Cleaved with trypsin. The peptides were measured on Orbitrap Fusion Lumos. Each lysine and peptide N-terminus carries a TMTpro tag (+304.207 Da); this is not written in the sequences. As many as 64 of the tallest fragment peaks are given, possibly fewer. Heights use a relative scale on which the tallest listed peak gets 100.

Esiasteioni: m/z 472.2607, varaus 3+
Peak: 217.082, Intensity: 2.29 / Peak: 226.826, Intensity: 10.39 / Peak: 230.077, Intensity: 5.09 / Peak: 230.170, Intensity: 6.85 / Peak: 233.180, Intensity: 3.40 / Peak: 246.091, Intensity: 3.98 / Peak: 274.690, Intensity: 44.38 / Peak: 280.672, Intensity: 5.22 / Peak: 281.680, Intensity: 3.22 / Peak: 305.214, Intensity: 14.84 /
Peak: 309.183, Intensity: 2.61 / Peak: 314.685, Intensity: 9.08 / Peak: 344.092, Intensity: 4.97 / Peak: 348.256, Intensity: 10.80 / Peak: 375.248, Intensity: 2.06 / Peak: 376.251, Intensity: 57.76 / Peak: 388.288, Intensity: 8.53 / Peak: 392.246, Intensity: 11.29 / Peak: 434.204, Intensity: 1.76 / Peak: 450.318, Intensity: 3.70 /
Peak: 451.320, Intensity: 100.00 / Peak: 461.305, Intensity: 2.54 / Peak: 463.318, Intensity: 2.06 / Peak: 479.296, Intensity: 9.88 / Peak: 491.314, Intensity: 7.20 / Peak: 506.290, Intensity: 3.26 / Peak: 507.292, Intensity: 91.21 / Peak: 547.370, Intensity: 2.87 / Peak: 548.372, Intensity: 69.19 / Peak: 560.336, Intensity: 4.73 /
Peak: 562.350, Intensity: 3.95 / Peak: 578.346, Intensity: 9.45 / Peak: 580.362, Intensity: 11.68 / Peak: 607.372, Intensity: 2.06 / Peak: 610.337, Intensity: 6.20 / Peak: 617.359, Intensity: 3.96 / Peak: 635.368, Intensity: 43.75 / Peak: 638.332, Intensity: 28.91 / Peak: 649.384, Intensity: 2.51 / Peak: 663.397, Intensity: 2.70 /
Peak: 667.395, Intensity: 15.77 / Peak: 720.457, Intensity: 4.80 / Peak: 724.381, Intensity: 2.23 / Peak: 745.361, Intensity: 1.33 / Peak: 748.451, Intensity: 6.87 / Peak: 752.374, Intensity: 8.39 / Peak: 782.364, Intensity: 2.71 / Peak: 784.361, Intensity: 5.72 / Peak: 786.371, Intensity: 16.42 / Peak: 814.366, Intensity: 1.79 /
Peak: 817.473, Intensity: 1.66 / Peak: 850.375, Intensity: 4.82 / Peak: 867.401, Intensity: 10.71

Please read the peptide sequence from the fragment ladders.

Precursor neutral mass is 1413.760 Da (m/z 472.2607, charge state 3+).

y-ion ladder, read starting at the C-terminus, from H2O plus a proton (19.018):
y1 451.320: +432.302 = K(+304.21)
y2 548.372: +97.052 = P
y3 663.397: +115.025 = D
What is left from the last y ion to MH+: 751.37 = a gap, not read here

b series | from N-terminus | start H+ (1.007):
b1 376.251: +375.244 = A with the terminal +304.21
b2 507.292: +131.041 = M
b3 638.332: +131.040 = M
b4 752.374: +114.042 = N
b5 867.401: +115.027 = D
Difference between MH+ less water and the last b ion: 529.36 = a gap that could be K(+304.21) + P

Matched peptide: AMMNDPK. Calculated mass: 1413.761 Da.

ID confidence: 99%
Matched peaks: 230.077 is int(ND); 246.091 is int(MN); 274.690 is y2++; 305.214 is whole tag; 348.256 is a1+; 376.251 is b1+; 451.320 is y1+; 479.296 is a2+; 507.292 is b2+; 548.372 is y2+; 610.337 is a3+; 638.332 is b3+; 663.397 is y3+; 724.381 is a4+; 752.374 is b4+; 850.375 is b5-NH3+; 867.401 is b5+
Apparently also in the isolation window: SVSGLSEK, 3+, precursor 472.28. Ions: 491.314 is b2+; 578.346 is b3+; 580.362 is y2+; 635.368 is b4+; 667.395 is y3+; 748.451 is b5+